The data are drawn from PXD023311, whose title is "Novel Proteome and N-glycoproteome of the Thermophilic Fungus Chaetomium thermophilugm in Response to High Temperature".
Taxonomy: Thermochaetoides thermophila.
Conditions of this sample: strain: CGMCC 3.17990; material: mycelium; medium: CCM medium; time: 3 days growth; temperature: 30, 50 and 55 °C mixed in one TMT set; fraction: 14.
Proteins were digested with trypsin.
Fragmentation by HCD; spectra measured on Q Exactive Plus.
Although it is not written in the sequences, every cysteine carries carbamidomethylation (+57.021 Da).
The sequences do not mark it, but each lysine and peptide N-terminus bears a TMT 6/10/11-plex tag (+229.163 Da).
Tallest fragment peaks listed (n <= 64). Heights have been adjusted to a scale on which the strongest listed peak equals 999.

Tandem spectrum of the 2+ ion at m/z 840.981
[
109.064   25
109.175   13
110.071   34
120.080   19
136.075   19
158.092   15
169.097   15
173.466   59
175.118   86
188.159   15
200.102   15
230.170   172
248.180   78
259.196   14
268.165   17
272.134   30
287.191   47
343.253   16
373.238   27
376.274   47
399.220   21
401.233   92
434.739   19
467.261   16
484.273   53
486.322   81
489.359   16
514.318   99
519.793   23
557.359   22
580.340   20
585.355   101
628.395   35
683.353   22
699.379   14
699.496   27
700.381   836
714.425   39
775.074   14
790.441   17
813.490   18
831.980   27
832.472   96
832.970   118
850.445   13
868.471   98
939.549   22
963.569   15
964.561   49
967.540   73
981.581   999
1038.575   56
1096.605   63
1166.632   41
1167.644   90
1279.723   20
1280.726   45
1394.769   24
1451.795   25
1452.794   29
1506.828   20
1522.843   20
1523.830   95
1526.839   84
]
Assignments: 175.12 y1 +R; 714.43 y6; 813.49 y7 +V; 981.58 y9 +PA; 1096.61 y10 +D; 1167.64 y11 +A; 1280.73 y12 +L; 1394.77 y13 +N; 287.19 b1 +G; 401.23 b2 +N; 514.32 b3 +L; 585.36 b4 +A; 700.38 b5 +D; 868.47 b7 +PA; 967.54 b8 +V; 1038.58 b9 +A; 1166.63 b10 +Q; 1279.72 b11 +L; 158.09 y1-NH3; 272.13 y2-NH3; 964.56 y9-NH3; 683.35 b5-NH3; 259.20 a1; 373.24 a2; 486.32 a3; 557.36 a4; 939.55 a8; 831.98 precursor-H2O²⁺; 832.47 precursor-NH3²⁺; 169.10 int(PA); 200.10 int(AQ); 268.17 int(PAV); 467.26 int(PAVAQ); 580.34 int(PAVAQL); 230.17 intact tag; 832.97 precursor-NH3²⁺ 13C
Best hit: GNLADPAVAQLLNR, 99%
Modifications: only the fixed ones; Monoisotopic mass: 1679.9522 Da; Intensity explained: 81%; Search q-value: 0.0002; Organism: Chaetomium thermophilum; Precursor neutral mass: 1679.947 Da